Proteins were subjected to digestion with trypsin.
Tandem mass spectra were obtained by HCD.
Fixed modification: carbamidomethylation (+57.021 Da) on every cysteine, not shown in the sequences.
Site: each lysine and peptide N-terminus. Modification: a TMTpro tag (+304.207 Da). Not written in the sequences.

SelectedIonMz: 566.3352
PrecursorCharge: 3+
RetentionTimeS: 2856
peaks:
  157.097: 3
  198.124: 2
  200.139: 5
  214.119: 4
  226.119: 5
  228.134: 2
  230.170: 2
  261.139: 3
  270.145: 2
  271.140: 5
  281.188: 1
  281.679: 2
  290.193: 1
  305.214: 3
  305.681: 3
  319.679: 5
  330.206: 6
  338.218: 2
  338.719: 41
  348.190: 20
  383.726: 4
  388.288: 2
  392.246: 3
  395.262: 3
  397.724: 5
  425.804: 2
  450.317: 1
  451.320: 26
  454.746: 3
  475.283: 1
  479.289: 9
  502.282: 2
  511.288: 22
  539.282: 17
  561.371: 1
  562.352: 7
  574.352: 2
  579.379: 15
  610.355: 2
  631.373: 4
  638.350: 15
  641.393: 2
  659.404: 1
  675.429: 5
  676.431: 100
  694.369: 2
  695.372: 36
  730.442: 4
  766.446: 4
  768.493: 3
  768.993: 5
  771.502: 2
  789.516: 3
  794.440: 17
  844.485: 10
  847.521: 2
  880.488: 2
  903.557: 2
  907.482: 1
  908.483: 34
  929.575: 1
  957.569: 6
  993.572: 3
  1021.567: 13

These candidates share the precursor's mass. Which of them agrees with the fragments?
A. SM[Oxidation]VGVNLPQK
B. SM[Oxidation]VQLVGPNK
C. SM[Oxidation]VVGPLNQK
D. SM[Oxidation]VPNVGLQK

Selected: A, SM[Oxidation]VGVNLPQK. The b and y ions that match come to 15 for A, 4 for B, 8 for C and 6 for D.

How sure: 99%
Marked peaks: 676.431 y3, 338.719 y3++, 695.372 b4, 908.483 b6, 451.320 y1, 511.288 a2, 539.282 b2, 794.440 b5, 638.350 b3, 579.379 y2, 1021.567 b7, 844.485 b6-CH4SO, 562.352 y2-NH3, 330.206 y3-NH3++, 957.569 b7-CH4SO, 226.119 PQ internal, 271.140 GVN internal, 200.139 NL-CO internal, 214.119 VN internal, 631.373 b4-CH4SO, 766.446 a5, 730.442 b5-CH4SO, 993.572 a7, 392.246 b1, 789.516 y4, 395.262 y4++, 157.097 VG internal, 305.214 whole tag, 610.355 a3, 903.557 y5, 198.124 PQ-CO internal, 771.502 y4-H2O, 228.134 NL internal, 574.352 b3-CH4SO, 880.488 a6, 281.679 y2-NH3++, 561.371 y2-H2O, 475.283 b2-CH4SO, 290.193 y2++, 659.404 y3-NH3